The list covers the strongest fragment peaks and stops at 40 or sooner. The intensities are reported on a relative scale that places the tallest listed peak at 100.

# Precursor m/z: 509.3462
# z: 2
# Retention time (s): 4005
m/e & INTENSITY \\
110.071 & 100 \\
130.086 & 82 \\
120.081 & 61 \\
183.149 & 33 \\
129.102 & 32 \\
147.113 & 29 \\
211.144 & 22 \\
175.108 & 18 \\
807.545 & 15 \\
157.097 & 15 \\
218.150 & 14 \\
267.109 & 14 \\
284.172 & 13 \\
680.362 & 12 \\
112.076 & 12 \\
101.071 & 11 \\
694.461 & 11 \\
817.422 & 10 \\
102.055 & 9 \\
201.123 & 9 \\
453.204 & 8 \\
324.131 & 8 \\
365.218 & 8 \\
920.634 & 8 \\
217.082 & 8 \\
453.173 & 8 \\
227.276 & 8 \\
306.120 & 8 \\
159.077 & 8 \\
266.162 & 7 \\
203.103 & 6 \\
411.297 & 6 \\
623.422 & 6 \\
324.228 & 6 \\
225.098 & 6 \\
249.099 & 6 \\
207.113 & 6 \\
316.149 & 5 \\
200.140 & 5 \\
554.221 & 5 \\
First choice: PLLAILLHK (high)
Bond coverage: 6 of 8; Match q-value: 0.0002; Measured neutral mass: 1016.678 Da; Specificity: one end was not made by the enzyme; Order not fixed by the main ion series: none
Explained peaks: 110.071 (immonium H), 129.102 (y1-H2O), 130.086 (y1-NH3), 147.113 (y1), 183.149 (a2), 211.144 (b2), 266.162 (y2-H2O), 284.172 (y2), 324.228 (b3), 411.297 (internal LLAI), 623.422 (y5), 694.461 (y6), 807.545 (y7), 920.634 (y8)

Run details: Digestion: trypsin. Peptides were fragmented with HCD.